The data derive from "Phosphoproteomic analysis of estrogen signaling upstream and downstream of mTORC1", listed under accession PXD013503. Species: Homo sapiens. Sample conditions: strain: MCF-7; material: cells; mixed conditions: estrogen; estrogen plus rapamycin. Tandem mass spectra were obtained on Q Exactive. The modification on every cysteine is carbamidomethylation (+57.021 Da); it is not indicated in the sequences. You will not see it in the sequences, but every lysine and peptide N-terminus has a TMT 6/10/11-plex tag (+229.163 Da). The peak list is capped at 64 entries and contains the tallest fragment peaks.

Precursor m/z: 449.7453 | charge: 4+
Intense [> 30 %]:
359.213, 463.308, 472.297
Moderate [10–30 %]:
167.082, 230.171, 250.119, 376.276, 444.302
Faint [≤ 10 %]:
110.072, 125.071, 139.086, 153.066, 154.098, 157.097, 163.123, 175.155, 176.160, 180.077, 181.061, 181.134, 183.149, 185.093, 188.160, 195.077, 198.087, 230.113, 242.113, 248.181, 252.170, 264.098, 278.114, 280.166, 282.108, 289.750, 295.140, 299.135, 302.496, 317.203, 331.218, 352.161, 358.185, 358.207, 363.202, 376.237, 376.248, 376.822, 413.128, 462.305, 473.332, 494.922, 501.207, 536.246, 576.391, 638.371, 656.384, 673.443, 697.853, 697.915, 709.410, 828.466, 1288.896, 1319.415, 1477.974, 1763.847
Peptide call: EIPSATQS[Phospho]PISK (good, 95%)
Monoisotopic mass: 1794.9534 Da
Precursor mass error: -0.7 ppm
Share of listed intensity explained: 75%
Cleavages seen: 8 of 11
From protein: Myb-binding protein 1A (MYBBP1A, Q9BQG0)
Protein's organism: Homo sapiens
Measured neutral mass: 1794.952 Da
Fragment assignments:
internal PS-CO: 157.097
internal PS-H2O: 167.082
internal PS: 185.093
internal TQ: 230.113
tag ion: 230.171
a1: 331.218
b1: 359.213
y1: 376.276
a2: 444.302
y2: 463.308
b2: 472.297
y3: 576.391
b4-H2O: 638.371
b4: 656.384
y4: 673.443
b5-H2O: 709.410
b6: 828.466